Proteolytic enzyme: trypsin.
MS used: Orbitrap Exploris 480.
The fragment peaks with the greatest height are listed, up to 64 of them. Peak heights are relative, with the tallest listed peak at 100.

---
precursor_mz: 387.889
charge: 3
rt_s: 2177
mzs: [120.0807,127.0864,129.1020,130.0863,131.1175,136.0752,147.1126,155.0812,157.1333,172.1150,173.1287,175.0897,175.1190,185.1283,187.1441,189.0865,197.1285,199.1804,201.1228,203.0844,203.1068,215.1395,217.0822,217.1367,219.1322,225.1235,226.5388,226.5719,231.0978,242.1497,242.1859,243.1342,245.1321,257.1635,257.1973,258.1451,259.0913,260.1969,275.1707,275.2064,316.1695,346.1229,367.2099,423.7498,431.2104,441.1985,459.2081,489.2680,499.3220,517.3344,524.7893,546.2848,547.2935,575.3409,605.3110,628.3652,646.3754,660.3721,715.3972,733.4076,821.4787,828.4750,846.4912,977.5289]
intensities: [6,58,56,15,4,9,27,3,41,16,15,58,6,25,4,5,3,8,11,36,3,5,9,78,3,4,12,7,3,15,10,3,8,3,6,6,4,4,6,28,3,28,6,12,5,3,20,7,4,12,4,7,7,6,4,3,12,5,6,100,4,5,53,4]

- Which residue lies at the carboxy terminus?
  K, lysine.

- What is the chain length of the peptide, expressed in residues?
  10 amino acid residues.

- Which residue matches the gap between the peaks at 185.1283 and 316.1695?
  The observed gap, 131.0412, agrees with the residue mass of methionine (M), 131.0405.

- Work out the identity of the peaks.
  y1-H2O = 129.1020, y1-NH3 = 130.0863, y1 = 147.1126, a2 = 157.1333, b2 = 185.1283, y2-H2O = 257.1973, y2 = 275.2064, b3 = 316.1695, int. SEE = 346.1229, y6 2+ = 367.2099, y7 2+ = 423.7498, int. ISEE = 459.2081, y8 2+ = 489.2680, y4-H2O = 499.3220, y4 = 517.3344, y9 2+ = 524.7893, y5-H2O = 628.3652, y5 = 646.3754, y6-H2O = 715.3972, y6 = 733.4076, y7-H2O = 828.4750, y7 = 846.4912, y8 = 977.5289

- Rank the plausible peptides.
  #1 IAMISEEIKK, probability 99%

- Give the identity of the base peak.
  The signal at m/z 733.4076 is annotated y6: the last 6 residues (SEEIKK), charge 1+.

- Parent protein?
  Uridine kinase (Ferpe_0373, H9UAH0), residues 278 to 287.

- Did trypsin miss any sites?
  Cleavage did not occur after K9; the total is 1.